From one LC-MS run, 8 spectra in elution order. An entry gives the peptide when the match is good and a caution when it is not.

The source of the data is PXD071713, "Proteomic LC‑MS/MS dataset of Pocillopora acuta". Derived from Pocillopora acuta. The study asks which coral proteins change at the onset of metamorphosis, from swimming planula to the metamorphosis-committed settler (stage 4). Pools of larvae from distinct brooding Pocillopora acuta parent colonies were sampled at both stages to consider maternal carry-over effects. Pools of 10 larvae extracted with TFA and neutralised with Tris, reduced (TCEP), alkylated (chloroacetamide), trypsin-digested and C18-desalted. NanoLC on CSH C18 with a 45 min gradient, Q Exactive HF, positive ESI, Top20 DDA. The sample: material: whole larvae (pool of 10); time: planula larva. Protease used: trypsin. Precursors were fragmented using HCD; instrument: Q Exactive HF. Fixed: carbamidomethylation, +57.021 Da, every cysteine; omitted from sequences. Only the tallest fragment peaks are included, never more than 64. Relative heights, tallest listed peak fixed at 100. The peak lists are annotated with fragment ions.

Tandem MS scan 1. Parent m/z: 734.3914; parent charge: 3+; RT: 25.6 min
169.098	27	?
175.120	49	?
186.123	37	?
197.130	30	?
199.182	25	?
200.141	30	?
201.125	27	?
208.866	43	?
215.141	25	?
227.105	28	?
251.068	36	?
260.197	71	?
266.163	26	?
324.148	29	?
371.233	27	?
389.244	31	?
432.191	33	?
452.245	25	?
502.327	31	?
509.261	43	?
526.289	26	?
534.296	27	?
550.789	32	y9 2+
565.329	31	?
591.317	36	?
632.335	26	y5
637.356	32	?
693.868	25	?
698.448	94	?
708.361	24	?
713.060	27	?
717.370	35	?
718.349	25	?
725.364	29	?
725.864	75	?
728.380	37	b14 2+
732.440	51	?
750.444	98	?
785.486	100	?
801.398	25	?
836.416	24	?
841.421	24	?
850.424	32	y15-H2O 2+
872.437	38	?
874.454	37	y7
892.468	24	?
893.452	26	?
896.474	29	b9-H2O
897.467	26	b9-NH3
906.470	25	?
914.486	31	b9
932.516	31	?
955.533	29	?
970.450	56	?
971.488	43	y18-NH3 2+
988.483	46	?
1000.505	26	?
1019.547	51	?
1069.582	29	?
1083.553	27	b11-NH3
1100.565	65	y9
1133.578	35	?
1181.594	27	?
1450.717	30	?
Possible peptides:
- KLAAVNTESVSPEELTQQQK via the M+1 peak 45%
- something else 55%

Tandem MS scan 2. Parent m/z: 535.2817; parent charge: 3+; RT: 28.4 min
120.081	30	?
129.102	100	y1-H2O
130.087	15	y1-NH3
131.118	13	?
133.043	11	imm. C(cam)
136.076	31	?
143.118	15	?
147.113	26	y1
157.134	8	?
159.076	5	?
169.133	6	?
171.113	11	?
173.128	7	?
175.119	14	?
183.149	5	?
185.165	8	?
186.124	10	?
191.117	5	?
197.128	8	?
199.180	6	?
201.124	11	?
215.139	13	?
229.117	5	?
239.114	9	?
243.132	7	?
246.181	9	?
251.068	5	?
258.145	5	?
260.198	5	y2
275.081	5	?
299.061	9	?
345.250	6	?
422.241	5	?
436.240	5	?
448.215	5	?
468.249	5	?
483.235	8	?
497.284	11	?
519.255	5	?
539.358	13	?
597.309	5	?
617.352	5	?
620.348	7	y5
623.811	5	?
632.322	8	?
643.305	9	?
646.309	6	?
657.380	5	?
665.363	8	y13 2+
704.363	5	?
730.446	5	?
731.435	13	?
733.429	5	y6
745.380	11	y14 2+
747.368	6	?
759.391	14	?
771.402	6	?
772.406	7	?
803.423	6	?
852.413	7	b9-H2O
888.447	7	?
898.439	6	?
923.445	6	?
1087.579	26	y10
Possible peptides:
- LCGGKPGEAICSIIK via the M+1 peak 99%
Matched intensity: 33%
Residues the ladder does not order: G3-K5, P6-A9, C11-I13

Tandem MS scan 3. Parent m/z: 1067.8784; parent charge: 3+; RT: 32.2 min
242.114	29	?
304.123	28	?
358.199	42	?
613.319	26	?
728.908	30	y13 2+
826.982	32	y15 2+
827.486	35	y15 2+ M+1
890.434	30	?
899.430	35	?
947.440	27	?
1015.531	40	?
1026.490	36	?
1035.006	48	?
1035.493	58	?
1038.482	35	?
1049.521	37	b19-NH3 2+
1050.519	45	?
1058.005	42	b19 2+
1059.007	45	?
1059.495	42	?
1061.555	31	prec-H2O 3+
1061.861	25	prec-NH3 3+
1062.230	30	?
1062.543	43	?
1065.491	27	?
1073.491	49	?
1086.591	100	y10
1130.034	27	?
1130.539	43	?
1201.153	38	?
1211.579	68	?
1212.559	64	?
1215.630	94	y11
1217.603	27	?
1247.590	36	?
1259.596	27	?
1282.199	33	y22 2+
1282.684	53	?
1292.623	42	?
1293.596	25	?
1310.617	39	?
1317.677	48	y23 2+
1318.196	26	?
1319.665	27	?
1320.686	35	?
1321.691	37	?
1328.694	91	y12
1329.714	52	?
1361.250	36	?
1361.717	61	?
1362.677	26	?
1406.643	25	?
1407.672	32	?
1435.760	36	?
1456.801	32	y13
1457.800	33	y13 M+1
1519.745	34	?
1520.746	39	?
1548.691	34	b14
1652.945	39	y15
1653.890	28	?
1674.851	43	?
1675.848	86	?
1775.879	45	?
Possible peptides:
- ASSSFSAYNKEQFTPVKLEGANEQVLVTR via the M+1 peak 40%
- ASSSFSAYN[Deamidated]KEQFTPVKLEGANEQVLVTR 35%
- ASSSFSAYNKEQ[Deamidated]FTPVKLEGANEQVLVTR 15%
The 1 Da shift has two readings: isotope or deamidation.

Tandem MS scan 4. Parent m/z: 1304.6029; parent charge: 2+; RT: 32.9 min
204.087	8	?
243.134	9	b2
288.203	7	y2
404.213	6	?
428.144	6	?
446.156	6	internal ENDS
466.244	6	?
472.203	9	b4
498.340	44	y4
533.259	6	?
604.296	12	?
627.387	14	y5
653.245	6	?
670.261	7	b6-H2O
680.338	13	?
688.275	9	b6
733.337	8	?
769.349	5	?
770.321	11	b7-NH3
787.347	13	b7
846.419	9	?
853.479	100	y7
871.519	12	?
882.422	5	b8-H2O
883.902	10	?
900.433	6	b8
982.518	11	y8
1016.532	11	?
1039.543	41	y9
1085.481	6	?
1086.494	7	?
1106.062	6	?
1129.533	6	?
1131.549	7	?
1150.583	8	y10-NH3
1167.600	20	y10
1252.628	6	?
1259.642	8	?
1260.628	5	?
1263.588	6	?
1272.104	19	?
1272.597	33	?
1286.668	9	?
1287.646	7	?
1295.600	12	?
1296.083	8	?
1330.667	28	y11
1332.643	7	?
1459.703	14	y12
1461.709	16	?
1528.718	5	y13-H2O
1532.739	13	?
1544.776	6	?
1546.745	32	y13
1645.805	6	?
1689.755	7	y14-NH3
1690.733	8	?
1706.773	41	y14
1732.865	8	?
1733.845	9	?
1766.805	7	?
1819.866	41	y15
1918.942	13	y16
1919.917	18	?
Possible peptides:
- LENDSEVLCSEYQGEPEEPIIR via the M+2 peak 99%
Matched intensity: 58%
Residues the ladder does not order: L1-E2, N3-D4, S5-E6, P16-E17, P19-I20, I21-R22

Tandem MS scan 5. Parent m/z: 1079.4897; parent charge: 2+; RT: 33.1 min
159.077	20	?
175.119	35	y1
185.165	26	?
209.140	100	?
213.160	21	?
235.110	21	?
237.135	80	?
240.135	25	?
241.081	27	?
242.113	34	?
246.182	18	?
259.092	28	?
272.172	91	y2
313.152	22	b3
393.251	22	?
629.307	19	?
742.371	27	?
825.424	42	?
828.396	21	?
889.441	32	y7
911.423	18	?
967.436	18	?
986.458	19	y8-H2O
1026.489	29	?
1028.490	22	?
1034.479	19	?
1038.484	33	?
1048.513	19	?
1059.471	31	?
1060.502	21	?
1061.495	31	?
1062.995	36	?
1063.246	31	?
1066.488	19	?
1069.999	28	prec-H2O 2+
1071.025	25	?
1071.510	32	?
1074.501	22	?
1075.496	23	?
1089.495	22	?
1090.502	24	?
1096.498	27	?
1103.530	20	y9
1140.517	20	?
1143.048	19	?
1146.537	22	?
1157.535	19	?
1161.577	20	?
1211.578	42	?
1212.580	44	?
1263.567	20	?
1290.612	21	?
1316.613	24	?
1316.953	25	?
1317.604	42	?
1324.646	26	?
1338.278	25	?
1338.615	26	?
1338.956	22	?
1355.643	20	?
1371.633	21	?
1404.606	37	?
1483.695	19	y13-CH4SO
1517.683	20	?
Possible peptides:
- QPSPAEDAEEVDLM[Oxidation]ELDPR via the M+1 peak 35%
- RESCYEHLGHYRM[Oxidation]FTR 15%
- something else 50%
Another sequence also explains some of the peaks.

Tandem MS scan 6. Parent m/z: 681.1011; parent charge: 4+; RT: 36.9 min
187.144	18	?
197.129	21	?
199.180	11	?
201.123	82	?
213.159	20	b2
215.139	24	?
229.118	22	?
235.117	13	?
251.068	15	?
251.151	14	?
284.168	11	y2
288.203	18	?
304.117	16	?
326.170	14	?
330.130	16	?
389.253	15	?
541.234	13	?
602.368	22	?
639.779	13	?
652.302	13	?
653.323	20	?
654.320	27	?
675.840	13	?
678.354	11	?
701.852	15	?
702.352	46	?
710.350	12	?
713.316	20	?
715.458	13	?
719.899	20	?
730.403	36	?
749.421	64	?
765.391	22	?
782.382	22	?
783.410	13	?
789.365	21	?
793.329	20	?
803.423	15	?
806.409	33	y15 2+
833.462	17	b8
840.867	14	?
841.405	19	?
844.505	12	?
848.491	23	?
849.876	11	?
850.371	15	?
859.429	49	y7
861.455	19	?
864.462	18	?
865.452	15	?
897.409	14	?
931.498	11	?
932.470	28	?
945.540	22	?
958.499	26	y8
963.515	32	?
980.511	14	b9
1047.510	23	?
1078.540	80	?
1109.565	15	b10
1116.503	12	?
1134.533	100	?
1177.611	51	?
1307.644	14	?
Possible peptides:
- LVDPHVTAFEPASNGNLVEGLEFHK via the M+1 peak 90%
Matched intensity: 12%
Residues the ladder does not order: L1-V2, D3-A8, P11-L17, E19-F23, H24-K25

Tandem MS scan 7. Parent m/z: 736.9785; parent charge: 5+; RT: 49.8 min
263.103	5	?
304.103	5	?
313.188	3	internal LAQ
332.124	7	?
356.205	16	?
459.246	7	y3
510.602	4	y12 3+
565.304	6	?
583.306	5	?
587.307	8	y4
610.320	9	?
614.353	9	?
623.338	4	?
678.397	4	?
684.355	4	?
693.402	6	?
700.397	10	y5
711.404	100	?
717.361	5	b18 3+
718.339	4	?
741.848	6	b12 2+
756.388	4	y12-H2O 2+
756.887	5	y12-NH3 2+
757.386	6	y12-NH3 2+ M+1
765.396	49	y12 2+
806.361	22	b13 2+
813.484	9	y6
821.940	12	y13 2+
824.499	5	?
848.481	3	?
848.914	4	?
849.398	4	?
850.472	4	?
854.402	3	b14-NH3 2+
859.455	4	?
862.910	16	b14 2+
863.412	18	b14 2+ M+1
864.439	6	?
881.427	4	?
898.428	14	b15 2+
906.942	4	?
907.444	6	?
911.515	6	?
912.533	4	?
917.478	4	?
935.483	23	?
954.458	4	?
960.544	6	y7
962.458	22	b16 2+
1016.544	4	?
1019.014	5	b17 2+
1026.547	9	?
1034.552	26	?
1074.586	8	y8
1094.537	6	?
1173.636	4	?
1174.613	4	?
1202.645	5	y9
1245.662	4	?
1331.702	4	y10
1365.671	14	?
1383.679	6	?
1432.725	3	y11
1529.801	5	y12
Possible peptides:
- YDKNYDGRLEIDELAQILPTEQNFLLQFHR via the M+2 peak 99%
Matched intensity: 43%
Residues the ladder does not order: Y1-D12, F28-R30

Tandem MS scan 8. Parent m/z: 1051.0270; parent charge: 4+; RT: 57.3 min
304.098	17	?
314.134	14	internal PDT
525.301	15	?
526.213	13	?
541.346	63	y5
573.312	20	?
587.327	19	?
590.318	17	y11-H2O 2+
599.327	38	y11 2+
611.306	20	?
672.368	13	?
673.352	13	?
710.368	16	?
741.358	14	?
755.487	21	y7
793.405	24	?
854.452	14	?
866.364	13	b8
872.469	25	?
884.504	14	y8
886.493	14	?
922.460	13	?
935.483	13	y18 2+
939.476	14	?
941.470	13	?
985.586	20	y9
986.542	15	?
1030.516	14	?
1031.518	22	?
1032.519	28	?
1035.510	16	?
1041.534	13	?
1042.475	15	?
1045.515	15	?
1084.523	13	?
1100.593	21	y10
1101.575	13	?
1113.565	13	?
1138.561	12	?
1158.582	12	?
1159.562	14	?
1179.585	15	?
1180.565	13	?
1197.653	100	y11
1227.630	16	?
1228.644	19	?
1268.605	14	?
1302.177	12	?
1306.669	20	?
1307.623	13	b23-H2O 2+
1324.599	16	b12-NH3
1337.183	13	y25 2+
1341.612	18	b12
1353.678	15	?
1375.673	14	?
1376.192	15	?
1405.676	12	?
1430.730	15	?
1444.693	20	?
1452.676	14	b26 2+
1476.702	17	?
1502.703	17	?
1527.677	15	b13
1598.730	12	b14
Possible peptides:
- QLHDAGEDFTNLWAFTELLESVDKSGVPDTETIPVGLR via the M+1 peak 90%
Matched intensity: 38%
Residues the ladder does not order: Q1-D8, F9-L12, F15-E20, S21-G26, T32-I33, P34-R38